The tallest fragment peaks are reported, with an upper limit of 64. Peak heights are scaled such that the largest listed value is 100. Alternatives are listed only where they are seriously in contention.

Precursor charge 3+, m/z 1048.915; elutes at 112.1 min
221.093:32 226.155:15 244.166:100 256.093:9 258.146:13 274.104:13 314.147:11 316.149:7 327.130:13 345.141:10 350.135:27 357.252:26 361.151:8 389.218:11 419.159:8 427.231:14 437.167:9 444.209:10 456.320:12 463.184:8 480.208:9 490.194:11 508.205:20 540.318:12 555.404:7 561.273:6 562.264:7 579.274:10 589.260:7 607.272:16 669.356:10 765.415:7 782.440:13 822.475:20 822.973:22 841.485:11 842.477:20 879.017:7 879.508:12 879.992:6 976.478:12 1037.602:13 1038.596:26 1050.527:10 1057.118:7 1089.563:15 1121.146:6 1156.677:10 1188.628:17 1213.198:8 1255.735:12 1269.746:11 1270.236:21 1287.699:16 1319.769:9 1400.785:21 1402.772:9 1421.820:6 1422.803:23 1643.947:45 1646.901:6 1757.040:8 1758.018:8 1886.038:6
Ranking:
1) YGESAVLNAQLIEIPYKGDQSSLIVVLPK - high, 90%
PTMs: none | Elemental formula: C144H234N34O44 | Matched intensity: 56% | Observed mass: 3143.723 Da
What each peak is: 221.09 is b2+ | 226.16 is y2-H2O+ | 244.17 is y2+ | 256.09 is int. GES-H2O | 258.15 is int. SAV | 274.10 is int. GES | 314.15 is int. NAQ | 345.14 is int. GESA | 350.14 is b3+ | 357.25 is y3+ | 389.22 is int. PYK | 419.16 is b4-H2O+ | 427.23 is int. LNAQ | 437.17 is b4+ | 456.32 is y4+ | 480.21 is a5+ | 490.19 is b5-H2O+ | 508.21 is b5+ | 561.27 is int. PYKGD | 589.26 is b6-H2O+ | 607.27 is b6+ | 822.48 is y15++ | 822.97 is y15++ M+1 | 879.02 is y16++ | 1213.20 is y22++ | 1255.74 is y12+ | 1269.75 is y23++ | 1643.95 is y15+ | 1757.04 is y16+

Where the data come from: The sample was sourced from Bombyx mori. Sample conditions: material: whole animal; time: egg, freshly laid (white); stage: egg. Cleavage enzyme: trypsin. For these measurements the instrument was Orbitrap Exploris 480 and fragmentation was done by HCD.